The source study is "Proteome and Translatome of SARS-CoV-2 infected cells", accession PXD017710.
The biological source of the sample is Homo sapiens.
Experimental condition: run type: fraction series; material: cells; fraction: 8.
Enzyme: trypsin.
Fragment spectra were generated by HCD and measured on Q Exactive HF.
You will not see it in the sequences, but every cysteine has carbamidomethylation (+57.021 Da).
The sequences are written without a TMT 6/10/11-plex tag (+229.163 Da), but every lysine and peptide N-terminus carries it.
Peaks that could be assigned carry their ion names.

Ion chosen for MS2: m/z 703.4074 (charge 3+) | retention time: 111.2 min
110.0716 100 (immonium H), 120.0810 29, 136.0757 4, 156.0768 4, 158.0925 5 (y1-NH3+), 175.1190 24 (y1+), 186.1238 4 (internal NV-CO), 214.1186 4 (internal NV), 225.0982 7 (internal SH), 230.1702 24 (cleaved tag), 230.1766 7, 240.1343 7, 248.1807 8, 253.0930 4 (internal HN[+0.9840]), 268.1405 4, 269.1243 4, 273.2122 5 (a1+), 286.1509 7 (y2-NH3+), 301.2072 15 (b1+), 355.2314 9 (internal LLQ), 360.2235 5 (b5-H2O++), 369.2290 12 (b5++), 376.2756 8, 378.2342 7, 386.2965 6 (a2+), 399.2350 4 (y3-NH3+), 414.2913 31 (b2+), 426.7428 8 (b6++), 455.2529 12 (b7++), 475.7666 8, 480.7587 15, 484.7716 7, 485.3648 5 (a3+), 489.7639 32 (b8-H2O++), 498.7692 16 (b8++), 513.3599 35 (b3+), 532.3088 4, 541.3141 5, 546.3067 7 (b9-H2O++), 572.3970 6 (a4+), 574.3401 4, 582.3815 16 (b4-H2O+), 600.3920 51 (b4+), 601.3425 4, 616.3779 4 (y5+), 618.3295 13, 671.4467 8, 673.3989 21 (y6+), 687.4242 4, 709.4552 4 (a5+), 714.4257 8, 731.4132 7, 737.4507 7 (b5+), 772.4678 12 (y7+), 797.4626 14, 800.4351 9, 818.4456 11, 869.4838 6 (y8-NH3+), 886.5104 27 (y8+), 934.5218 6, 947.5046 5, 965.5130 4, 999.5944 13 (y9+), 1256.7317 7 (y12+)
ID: ALVSHN[+0.9840]GSLINVGSLLQR
Reliability: very high
Modified residues: deamidation on N6
Molecular formula: C89[13C]4H159N26[15N]O28
Theoretical neutral mass: 2107.1952 Da
Bond coverage: 14 of 17
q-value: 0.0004
Protein match: Cell cycle and apoptosis regulator protein 2 (CCAR2, Q8N163)
Protein positions: 801-818
Neutral mass: 2107.200 Da
Residues the ladder does not order: S14-Q17